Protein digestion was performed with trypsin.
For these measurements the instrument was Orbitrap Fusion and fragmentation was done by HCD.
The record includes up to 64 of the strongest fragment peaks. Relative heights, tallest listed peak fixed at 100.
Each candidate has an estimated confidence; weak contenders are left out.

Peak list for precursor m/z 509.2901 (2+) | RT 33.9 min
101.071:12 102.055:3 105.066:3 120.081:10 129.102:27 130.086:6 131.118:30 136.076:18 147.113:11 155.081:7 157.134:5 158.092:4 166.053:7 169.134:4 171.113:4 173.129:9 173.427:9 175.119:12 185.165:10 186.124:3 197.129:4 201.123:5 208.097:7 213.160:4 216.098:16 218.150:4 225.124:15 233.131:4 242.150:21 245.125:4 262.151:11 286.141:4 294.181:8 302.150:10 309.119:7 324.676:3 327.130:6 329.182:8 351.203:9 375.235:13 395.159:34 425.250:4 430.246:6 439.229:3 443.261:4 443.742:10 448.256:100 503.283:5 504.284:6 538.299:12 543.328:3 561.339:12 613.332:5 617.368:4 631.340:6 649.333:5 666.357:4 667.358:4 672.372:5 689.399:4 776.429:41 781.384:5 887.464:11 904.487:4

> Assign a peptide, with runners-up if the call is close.
LQSQLPGFK (prob. 99%)

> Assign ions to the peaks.
101.071 Q immonium, 120.081 F immonium, 129.102 y1-H2O, 130.086 y1-NH3, 147.113 y1, 155.081 PG internal, 216.098 QS internal, 225.124 b2-NH3, 242.150 b2, 294.181 y2, 302.150 PGF internal, 329.182 b3, 351.203 y3, 430.246 y4-H2O, 439.229 b4-H2O, 443.742 y8-H2O 2+, 448.256 y4, 561.339 y5, 672.372 y6-NH3, 689.399 y6, 776.429 y7, 887.464 y8-NH3, 904.487 y8

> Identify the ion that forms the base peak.
The peak at m/z 448.256 is the ion y4, which here means the last 4 residues (PGFK), charge 1+.

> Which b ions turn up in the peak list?
b2 and b3.

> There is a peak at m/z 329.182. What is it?
m/z 329.182 corresponds to b3, i.e. the first 3 residues (LQS), charge 1+.